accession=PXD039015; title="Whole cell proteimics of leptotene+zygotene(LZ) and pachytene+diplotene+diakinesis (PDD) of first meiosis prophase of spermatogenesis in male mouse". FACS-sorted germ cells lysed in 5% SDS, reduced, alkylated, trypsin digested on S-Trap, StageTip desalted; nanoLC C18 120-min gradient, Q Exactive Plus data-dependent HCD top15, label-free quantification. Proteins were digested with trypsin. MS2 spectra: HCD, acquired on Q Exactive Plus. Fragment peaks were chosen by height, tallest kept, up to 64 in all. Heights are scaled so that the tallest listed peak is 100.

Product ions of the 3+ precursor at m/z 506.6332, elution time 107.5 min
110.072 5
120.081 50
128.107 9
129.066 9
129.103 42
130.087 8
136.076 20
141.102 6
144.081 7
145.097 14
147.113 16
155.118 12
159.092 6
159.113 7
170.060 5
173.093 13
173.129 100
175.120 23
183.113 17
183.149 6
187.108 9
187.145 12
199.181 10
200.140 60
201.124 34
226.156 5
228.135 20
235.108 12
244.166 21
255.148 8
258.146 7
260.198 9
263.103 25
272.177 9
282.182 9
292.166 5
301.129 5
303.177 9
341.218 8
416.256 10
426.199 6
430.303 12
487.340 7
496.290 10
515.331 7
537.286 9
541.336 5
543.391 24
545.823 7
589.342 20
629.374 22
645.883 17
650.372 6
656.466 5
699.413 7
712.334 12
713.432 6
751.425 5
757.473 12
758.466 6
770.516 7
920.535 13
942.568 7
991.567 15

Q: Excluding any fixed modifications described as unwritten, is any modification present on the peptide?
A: Nope.

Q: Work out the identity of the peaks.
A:
136.076  imm(Y)
175.120  y1
200.140  a2
228.135  b2
258.146  internal SVA
303.177  y3
341.218  b3
496.290  y9^2
515.331  y5
545.823  y10^2
589.342  y11^2
629.374  y6
645.883  y12^2
757.473  y7
920.535  y8
991.567  y9

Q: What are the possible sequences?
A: {"NLLSVAYKNVIGAR": "99%"}
Probably mixed in: AGDNILAVLK, charge 2, m/z 507.30; its peaks: b2 129.066, y1 147.113, y2 260.198, y4 430.303, y5 543.391, y7 770.516, y9 942.568